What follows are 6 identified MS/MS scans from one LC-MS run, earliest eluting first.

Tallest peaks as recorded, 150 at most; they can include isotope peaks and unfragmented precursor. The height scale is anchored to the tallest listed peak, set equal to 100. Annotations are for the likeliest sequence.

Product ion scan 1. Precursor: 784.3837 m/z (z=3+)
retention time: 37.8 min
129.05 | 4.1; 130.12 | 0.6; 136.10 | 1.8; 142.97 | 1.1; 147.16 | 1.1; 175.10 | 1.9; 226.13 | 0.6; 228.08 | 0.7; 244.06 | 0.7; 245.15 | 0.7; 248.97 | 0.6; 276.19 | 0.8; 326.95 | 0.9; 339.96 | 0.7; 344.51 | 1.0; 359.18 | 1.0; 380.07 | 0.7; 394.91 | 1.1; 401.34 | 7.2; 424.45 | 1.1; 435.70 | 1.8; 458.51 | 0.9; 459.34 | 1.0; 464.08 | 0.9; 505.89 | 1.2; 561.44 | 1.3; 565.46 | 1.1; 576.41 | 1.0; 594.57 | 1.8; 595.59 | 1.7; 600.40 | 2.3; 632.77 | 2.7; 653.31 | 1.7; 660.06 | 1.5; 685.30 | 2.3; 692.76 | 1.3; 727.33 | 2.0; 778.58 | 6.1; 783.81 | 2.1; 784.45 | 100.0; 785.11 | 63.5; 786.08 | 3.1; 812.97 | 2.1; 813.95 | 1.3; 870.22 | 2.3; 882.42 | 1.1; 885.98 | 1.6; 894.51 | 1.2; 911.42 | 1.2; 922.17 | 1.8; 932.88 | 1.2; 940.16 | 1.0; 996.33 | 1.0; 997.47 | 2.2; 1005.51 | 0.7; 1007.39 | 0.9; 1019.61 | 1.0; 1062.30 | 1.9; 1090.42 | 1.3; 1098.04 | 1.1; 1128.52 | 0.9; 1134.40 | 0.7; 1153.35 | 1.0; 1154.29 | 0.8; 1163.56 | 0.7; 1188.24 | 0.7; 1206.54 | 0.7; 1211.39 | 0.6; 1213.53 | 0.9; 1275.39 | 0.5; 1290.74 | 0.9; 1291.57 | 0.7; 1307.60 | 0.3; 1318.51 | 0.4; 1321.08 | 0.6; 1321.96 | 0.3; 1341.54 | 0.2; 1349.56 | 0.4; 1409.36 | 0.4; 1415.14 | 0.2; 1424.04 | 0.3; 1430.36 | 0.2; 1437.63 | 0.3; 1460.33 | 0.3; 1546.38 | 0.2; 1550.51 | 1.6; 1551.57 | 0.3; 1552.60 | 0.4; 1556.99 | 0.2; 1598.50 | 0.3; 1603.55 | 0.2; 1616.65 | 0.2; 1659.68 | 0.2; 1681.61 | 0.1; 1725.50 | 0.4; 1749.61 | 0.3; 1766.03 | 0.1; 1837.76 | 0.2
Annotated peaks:
y(1) 175.10
y(3) 359.18
y(6)^2 344.51
y(7)^2 401.34
y(11)^2 600.40
y(15)^2 812.97
y(16)^3 594.57
y(17)^3 632.77
b(3) 226.13
b(4) 326.95
b(7) 727.33
b(9) 911.42
b(15) 1550.51
b(17) 1766.03
b(19)^2 997.47
y(2)-H2O 244.06
b(10)-NH3 1007.39
parent-H2O^3 778.58
b(15) M+1 1551.57
Best hit: (pyro)-QGGTEDRLAIQGPEDNTARPSR - near certain

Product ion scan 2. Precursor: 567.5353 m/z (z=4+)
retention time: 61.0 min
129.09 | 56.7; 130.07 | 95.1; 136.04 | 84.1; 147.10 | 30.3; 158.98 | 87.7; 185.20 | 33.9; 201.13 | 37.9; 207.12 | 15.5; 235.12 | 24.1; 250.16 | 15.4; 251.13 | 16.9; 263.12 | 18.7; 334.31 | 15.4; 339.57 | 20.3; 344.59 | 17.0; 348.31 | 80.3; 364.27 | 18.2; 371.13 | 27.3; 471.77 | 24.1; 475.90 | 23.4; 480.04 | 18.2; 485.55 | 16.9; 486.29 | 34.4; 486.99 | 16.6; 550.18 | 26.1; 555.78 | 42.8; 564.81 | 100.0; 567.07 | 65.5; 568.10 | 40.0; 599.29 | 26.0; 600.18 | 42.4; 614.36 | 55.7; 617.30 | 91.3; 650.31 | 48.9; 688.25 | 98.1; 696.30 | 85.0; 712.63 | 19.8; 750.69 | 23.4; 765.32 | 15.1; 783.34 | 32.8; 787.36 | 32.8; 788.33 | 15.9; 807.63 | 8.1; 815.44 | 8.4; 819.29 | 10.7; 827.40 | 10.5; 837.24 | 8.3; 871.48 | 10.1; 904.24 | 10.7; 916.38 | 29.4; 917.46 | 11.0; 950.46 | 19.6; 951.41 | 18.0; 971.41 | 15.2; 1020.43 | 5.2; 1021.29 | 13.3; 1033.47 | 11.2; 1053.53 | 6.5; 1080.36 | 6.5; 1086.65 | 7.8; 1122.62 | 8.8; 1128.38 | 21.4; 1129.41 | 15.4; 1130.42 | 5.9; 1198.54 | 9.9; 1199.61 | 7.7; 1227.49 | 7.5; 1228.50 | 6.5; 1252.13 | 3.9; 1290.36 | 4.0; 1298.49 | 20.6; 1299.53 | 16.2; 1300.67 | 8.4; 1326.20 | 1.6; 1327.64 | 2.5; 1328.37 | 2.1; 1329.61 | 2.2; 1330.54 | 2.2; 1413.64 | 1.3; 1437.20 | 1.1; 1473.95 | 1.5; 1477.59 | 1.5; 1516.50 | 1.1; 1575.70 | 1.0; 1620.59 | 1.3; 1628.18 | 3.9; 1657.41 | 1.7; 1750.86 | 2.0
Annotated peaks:
y(1) 147.10
y(3) 371.13
y(4) 486.29
y(5) 599.29
y(6) 696.30
y(7) 783.34
y(18)^2 1020.43
b(7) 871.48
b(10) 1128.38
b(10)^2 564.81
b(11) 1227.49
b(11)^2 614.36
b(12) 1298.49
b(12)^2 650.31
y(1)-H2O 129.09
y(1)-NH3 130.07
y(7)-H2O 765.32
b(9)-H2O 1053.53
b(10)-H2O^2 555.78
a(2) 201.13
y(8)^2 or b(8)^2 485.55
Imm-W 158.98
b(10) M+1 1129.41
b(11) M+1 1228.50
b(12) M+1 1299.53
Best hit: DLSHRDFVTGVAWSPLDHSK - near certain

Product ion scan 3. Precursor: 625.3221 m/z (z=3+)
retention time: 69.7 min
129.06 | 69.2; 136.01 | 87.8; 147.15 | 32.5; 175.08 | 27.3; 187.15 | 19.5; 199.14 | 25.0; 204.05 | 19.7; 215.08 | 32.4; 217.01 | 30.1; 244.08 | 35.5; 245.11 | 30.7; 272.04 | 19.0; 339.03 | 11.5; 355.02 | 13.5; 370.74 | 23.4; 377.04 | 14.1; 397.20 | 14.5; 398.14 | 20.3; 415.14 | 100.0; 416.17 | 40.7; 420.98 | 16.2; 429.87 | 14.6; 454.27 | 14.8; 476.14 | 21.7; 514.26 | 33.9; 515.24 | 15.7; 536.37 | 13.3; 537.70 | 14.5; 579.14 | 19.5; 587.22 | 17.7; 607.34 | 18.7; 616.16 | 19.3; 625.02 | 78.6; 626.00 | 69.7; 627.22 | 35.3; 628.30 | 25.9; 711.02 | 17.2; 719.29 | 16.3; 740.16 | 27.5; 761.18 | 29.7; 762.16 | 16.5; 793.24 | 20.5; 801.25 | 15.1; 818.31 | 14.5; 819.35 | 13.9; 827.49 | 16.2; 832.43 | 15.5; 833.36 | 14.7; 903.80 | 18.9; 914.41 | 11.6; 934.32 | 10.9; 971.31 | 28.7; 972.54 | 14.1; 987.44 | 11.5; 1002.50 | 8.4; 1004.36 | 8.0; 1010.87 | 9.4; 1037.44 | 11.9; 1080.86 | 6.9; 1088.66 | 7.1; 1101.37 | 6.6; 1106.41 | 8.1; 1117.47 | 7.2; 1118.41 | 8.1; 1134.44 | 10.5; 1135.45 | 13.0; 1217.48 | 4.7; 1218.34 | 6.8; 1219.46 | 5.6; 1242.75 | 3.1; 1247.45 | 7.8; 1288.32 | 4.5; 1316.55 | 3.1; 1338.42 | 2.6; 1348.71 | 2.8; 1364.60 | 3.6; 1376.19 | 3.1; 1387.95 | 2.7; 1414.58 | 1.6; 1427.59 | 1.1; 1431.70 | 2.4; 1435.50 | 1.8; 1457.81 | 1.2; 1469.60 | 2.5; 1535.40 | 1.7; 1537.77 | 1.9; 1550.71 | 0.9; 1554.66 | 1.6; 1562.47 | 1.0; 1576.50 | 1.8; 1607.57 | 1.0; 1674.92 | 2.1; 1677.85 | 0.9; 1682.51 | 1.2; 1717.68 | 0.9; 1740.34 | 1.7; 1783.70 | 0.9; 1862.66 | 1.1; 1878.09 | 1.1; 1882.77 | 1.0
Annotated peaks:
y(1) 147.15
y(2) 204.05
y(4) 415.14
y(5) 514.26
y(7)^2 370.74
y(16)^3 587.22
b(7) 761.18
b(8)^2 429.87
b(9) 971.31
b(10) 1134.44
b(11) 1247.45
y(1)-H2O 129.06
y(4)-H2O 397.20
y(4)-NH3 398.14
b(10)-NH3 1117.47
a(2) 217.01
a(13) 1431.70
Imm-Y 136.01
y(5) M+1 515.24
b(7) M+1 762.16
Best hit: DEEDKSGPIYIIVPNGK - near certain

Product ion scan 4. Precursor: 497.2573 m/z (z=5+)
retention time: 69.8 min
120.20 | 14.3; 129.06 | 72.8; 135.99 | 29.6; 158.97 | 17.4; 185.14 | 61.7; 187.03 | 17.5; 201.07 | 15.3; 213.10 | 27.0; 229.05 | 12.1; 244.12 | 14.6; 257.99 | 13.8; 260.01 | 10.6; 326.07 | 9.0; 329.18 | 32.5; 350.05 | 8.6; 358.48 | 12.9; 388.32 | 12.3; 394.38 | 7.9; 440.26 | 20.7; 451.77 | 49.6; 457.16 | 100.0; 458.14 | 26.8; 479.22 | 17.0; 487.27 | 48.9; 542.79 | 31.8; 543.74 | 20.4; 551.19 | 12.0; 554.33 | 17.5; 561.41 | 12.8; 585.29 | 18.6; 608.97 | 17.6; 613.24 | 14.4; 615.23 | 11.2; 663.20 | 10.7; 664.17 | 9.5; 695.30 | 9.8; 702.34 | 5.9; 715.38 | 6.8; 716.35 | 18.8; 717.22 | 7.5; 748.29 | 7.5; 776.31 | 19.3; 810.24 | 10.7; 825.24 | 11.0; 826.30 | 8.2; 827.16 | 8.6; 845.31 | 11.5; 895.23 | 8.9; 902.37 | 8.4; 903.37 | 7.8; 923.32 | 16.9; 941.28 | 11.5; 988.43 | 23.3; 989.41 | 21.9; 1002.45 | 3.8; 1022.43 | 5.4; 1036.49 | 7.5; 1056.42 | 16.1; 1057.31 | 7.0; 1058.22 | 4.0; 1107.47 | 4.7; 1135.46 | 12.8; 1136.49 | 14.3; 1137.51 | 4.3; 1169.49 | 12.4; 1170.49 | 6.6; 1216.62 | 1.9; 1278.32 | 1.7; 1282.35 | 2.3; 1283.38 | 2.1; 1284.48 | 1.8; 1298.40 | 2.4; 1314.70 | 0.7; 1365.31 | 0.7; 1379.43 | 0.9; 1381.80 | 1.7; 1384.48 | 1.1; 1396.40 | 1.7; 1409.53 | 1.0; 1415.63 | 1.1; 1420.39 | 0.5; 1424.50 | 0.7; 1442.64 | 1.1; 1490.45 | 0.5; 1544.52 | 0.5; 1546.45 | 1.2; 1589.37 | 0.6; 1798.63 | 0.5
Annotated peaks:
y(4) 457.16
y(4)^2 229.05
y(5) 585.29
y(6) 716.35
y(7) 845.31
y(8) 902.37
y(8)^2 451.77
y(9)^2 487.27
y(10)^2 551.19
y(11) 1216.62
y(11)^2 608.97
y(13)^2 748.29
b(2) 213.10
b(3) 326.07
b(8) 988.43
y(1)-H2O 129.06
y(4)-NH3 440.26
b(14)-H2O^2 810.24
a(2) 185.14
a(9) 1107.47
y(10)-NH3^2 or y(10)-H2O^2 542.79
b(9) or y(19)^2 1135.46
Imm-Y 135.99
y(4) M+1 458.14
y(6) M+1 717.22
Best hit: VLIDVREYFMDQAGEMKPGRK - near certain

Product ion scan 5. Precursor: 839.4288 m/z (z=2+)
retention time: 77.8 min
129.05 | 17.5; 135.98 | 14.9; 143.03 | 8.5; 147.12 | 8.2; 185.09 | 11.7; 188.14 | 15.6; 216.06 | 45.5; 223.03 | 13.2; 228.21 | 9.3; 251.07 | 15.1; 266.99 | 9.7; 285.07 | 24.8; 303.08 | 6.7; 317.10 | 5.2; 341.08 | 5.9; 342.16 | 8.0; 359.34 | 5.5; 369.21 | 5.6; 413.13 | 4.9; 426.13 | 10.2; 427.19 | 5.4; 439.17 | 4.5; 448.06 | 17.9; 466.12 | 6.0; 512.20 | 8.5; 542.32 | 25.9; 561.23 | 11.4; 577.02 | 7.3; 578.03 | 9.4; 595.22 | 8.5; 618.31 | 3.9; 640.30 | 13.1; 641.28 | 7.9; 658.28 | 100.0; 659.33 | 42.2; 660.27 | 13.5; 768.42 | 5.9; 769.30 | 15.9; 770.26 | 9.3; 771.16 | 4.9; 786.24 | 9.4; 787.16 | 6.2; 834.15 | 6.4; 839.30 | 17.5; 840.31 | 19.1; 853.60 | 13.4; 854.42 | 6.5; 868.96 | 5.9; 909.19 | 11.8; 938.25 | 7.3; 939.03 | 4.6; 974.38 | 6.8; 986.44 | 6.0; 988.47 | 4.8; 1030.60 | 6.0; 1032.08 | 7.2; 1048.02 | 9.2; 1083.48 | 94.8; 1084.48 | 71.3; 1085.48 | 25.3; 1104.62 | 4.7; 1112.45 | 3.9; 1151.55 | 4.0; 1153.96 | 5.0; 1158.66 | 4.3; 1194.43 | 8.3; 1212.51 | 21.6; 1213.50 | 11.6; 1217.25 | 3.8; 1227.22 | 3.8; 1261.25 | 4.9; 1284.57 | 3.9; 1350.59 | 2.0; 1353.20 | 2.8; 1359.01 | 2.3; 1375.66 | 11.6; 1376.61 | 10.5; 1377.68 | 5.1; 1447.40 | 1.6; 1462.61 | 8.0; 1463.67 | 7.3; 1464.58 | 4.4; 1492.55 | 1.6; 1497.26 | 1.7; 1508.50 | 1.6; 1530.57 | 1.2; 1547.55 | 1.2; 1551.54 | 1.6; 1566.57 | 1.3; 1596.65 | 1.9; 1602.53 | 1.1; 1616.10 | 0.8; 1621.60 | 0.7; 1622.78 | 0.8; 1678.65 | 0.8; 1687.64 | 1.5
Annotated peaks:
y(1) 147.12
y(3) 317.10
y(5) 561.23
y(6) 658.28
y(7) 786.24
y(9) 986.44
y(10) 1083.48
y(10)^2 542.32
y(11) 1212.51
y(12) 1375.66
y(13) 1462.61
b(2) 216.06
b(3) 303.08
b(4) 466.12
b(5) 595.22
y(1)-H2O 129.05
y(6)-H2O 640.30
y(7)-H2O 768.42
y(7)-NH3 769.30
b(3)-H2O 285.07
b(4)-H2O 448.06
b(5)-H2O 577.02
b(5)-NH3 578.03
a(2) 188.14
Imm-Y 135.98
y(6) M+1 659.33
y(7)-NH3 M+1 770.26
y(7) M+1 787.16
y(10) M+1 1084.48
y(11) M+1 1213.50
y(12) M+1 1376.61
y(13) M+1 1463.67
Best hit: NTSYEPSIQPPFGLK - near certain

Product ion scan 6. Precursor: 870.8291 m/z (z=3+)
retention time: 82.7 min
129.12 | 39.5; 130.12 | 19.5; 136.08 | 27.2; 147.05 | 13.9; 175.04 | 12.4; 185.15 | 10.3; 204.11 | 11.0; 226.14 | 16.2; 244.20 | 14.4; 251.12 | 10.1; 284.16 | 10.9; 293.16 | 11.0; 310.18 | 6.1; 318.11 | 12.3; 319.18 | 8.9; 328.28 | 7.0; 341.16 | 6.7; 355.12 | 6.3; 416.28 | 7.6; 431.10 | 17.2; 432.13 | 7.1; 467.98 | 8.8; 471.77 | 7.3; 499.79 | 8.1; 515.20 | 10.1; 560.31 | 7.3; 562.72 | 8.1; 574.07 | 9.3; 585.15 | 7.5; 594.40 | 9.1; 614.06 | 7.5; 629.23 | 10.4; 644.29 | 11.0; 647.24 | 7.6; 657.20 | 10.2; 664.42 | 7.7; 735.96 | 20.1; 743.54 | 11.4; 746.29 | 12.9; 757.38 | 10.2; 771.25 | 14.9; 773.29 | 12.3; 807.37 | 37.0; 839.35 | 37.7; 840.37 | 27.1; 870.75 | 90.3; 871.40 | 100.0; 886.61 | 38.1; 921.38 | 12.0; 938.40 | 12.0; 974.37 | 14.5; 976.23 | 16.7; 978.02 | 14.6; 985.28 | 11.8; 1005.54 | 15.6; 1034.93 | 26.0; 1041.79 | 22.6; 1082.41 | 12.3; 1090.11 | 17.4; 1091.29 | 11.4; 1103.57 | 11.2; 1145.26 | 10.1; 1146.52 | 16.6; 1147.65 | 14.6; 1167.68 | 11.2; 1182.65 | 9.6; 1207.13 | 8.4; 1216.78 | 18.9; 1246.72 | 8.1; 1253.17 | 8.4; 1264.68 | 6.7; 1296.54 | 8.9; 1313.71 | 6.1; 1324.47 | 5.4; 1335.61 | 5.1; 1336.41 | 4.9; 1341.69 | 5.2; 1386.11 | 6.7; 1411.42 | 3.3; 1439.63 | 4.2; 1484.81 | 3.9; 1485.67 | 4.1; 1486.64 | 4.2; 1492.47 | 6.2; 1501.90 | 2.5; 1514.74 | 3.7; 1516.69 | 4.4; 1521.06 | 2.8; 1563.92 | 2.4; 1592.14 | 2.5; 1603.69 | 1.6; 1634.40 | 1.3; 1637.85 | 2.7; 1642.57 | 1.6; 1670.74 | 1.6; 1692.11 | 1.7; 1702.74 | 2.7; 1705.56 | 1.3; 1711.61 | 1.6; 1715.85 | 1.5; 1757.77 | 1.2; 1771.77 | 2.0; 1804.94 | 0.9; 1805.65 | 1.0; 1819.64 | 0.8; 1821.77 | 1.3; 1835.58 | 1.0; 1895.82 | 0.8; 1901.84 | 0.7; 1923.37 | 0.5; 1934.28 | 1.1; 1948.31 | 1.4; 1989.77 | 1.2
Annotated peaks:
y(1) 147.05
y(3) 318.11
y(4) 431.10
y(8) 839.35
y(11) 1146.52
y(11)^2 574.07
y(14) 1484.81
y(15)^2 807.37
y(17)^2 921.38
y(18)^2 978.02
y(19)^2 1034.93
y(20)^2 1103.57
y(20)^3 735.96
y(21)^3 773.29
b(2) 293.16
b(5) 657.20
b(8)^2 499.79
b(15) 1771.77
b(15)^2 886.61
a(4) 515.20
a(5) 629.23
Imm-Y 136.08
y(11) M+1 1147.65
y(14) M+1 1485.67
Best hit: YELHNLLDKPQLHGIPVLVLGNK - near certain

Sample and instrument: The material is from Xenopus laevis. Streptavidin beads carrying biotinylated H3.3 tail peptides incubated with interphase or mitotic egg extracts, washed, on-bead trypsin/LysC digestion, C18 StageTip desalting; RSLCnano nanoLC coupled to an Orbitrap Fusion Tribrid; Sequest HF search (Proteome Discoverer). Sample details: material: egg extract; extract: biotinylated H3.3 N-terminal tail peptide pull-down, streptavidin beads. Proteolysis: trypsin. Spectra were acquired by HCD fragmentation. Fragment tolerance: 0.5 m/z.